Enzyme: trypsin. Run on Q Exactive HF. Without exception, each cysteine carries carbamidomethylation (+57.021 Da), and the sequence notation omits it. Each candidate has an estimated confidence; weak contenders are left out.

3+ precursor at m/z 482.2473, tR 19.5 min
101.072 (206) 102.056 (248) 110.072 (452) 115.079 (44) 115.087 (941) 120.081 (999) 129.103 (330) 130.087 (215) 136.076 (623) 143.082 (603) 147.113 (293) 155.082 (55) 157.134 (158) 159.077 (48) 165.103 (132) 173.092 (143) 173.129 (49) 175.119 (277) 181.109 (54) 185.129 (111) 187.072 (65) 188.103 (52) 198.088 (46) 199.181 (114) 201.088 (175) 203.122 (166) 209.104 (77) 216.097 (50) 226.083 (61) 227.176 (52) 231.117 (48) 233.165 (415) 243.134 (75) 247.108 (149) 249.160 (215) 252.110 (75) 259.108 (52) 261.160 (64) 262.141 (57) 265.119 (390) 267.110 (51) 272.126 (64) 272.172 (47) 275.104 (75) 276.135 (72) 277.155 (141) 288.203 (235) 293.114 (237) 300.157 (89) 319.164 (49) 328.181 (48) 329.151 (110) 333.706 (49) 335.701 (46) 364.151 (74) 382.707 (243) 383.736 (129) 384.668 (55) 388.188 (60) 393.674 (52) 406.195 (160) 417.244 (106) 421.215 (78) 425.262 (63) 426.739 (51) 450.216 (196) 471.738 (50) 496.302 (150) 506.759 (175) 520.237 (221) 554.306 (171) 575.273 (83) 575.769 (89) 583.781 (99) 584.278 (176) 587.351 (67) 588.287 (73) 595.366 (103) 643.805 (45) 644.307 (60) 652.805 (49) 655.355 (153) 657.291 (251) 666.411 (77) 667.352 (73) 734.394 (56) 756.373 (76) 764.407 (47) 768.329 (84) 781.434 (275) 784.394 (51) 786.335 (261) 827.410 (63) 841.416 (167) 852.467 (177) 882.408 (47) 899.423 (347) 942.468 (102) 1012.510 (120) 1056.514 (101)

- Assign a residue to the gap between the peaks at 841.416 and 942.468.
  Here the gap is 101.052, a match for threonine (T) with its residue mass of 101.048.

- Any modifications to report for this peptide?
  No, none.

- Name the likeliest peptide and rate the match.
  {"LFQNTGETHEIR": "99%"}

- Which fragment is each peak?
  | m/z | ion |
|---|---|
| 175.12 | y1 |
| 288.20 | y2 |
| 417.24 | y3 |
| 554.31 | y4 |
| 655.36 | y5 |
| 328.18 | y5(2+) |
| 784.39 | y6 |
| 841.42 | y7 |
| 421.22 | y7(2+) |
| 942.47 | y8 |
| 471.74 | y8(2+) |
| 1056.51 | y9 |
| 261.16 | b2 |
| 583.78 | y10-18(2+) |
| 584.28 | y10-17(2+) |
| 644.31 | b6-17 |
| 233.17 | a2 |
| 101.07 | Q immonium |
| 102.06 | E immonium |
| 110.07 | H immonium |
| 120.08 | F immonium |

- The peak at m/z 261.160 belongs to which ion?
  m/z 261.160, ion b2, the first 2 residues (LF), charge 1+.

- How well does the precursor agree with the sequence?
  With a calculated m/z of 482.2442, the error comes to +6.5 ppm.

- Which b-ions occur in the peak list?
  b2.